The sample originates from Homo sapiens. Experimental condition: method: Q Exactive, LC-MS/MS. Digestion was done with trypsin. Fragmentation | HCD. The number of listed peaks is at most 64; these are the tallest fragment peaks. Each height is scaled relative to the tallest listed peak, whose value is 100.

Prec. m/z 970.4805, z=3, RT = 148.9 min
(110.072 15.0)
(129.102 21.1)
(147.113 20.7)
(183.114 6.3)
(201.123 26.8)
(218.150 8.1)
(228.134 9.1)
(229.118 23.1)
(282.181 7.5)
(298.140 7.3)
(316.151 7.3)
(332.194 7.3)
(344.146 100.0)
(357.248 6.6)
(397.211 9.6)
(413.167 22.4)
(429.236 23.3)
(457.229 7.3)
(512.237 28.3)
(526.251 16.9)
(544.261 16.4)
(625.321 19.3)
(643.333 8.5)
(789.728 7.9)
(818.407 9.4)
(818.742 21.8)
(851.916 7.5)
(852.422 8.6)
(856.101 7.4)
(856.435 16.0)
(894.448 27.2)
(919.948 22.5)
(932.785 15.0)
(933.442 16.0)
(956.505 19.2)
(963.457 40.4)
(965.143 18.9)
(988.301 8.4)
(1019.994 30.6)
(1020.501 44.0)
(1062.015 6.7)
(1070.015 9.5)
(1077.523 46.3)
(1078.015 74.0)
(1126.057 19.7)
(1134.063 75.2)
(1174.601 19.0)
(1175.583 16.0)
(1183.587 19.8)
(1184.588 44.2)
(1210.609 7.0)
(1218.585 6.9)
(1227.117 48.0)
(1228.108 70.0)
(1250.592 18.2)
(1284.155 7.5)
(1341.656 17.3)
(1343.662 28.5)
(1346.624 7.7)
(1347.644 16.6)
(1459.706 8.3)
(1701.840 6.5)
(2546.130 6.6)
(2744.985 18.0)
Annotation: 147.113 -> y1 +K; 218.150 -> y2 +A; 332.194 -> y3 +N; 956.505 -> y8; 1346.624 -> y11 +TEC[Carbamidomethyl]; 1459.706 -> y12 +L; 1701.840 -> y14 +NQ; 919.948 -> y15++ +H; 963.457 -> y16++ +S; 1019.994 -> y17++ +L; 1077.523 -> y18++ +D; 1134.063 -> y19++ +L; 1183.587 -> y20++ +V; 1227.117 -> y21++ +S; 856.101 -> y22+++ +L; 894.448 -> y23+++ +D; 932.785 -> y24+++ +D; 229.118 -> b2 +LD; 344.146 -> b3 +D; 457.229 -> b4 +L; 544.261 -> b5 +S; 643.333 -> b6 +V; 129.102 -> y1-H2O; 1174.601 -> y20-H2O++; 1218.585 -> y21-NH3++; 526.251 -> b5-H2O; 625.321 -> b6-H2O; 201.123 -> a2; 316.151 -> a3; 429.236 -> a4; 110.072 -> imm(H); 856.435 -> y22+++ 13C; 1020.501 -> y17++ 13C; 1078.015 -> y18++ 13C
What it could be:
1. LDDLSVLDLSHNQLTEC[Carbamidomethyl]PRELENAK [99%]
Mods: carbamidomethylation on C17
Monoisotopic mass: 2908.4237 Da
Backbone bonds with an ion: 17 of 24
Organism: Homo sapiens
Observed mass: 2908.420 Da
Residues the ladder does not order: N12-Q13, T15-C17, P18-E22